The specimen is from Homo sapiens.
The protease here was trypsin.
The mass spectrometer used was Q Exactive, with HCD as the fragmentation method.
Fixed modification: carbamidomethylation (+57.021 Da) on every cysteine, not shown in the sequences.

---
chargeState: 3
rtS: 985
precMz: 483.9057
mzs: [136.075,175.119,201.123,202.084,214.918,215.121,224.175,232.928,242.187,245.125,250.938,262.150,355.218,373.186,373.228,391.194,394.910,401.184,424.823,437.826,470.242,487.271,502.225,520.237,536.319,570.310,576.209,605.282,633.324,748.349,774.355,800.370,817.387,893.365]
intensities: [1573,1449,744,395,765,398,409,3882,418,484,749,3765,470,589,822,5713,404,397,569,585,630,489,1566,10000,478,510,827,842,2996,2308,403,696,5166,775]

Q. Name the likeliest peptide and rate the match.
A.
* KLMNTNDLEESR: firm

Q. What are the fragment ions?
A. 175.119 y1, 224.175 b2-H2O, 242.187 b2, 245.125 y2-NH3, 262.150 y2, 355.218 b3-H2O, 373.186 y3-H2O, 373.228 b3, 391.194 y3, 470.242 b4-NH3, 487.271 b4, 502.225 y4-H2O, 520.237 y4, 570.310 b5-H2O, 633.324 y5, 748.349 y6, 800.370 b7-NH3, 817.387 b7

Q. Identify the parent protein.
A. Legumain (LGMN, Q99538), residues 318 to 329.

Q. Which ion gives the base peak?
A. At m/z 520.237: y4, corresponding to the last 4 residues (EESR), charge 1+.

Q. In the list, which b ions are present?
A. b2, b3, b4 and b7.

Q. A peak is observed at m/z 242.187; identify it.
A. The ion at m/z 242.187 is b2, corresponding to the first 2 residues (KL), charge 1+.